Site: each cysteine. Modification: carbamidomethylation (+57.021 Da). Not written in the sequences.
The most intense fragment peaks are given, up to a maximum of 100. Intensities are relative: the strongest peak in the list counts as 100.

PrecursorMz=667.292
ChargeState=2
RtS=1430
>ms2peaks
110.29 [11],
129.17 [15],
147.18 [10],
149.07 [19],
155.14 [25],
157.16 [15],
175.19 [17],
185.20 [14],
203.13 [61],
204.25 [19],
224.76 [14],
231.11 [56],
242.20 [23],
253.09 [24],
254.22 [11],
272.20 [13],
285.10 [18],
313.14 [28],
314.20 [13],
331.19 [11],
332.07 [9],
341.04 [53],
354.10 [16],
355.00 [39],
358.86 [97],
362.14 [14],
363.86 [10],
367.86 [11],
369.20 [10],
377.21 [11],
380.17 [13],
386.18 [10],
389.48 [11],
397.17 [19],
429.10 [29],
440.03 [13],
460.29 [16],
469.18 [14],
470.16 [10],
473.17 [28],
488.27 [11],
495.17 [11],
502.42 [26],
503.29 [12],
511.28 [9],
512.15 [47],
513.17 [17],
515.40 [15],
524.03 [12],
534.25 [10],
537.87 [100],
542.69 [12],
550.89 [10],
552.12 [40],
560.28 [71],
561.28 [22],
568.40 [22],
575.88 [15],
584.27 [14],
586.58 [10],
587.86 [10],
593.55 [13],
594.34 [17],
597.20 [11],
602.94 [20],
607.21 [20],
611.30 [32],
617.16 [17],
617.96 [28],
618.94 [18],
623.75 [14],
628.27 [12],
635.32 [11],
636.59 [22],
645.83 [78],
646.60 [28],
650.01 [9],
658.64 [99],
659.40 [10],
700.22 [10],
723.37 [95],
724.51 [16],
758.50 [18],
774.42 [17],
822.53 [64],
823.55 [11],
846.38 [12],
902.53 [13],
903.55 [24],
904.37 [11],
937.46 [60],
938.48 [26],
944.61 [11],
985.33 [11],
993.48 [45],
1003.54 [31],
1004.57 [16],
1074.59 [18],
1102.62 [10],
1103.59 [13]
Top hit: (+43.01)-SEHDVYGGPSSR [85%]
Modifications: carbamylation on the N-terminus | Cleavages seen: 8 of 11 | Measured neutral mass: 1332.569 Da
Fragment matches: 175.19 y(1); 503.29 y(5); 560.28 y(6); 723.37 y(7); 822.53 y(8); 937.46 y(9); 1074.59 y(10); 537.87 y(10)^2; 397.17 b(3); 512.15 b(4); 611.30 b(5); 774.42 b(6); 985.33 b(9); 157.16 y(1)-H2O; 331.19 y(3)-H2O; 369.20 a(3); 658.64 precursor-H2O^2; 513.17 b(4) 13C; 561.28 y(6) 13C; 724.51 y(7) 13C; 823.55 y(8) 13C; 938.48 y(9) 13C

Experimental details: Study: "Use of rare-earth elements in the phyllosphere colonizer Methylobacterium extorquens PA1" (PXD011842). The sample was sourced from Methylorubrum extorquens PA1. Sample conditions: strain: PA1; material: bacterial cells. Digest: trypsin. Note that the data were acquired on Orbitrap Fusion with HCD fragmentation. MS2 resolution: low (0.5 m/z tolerance).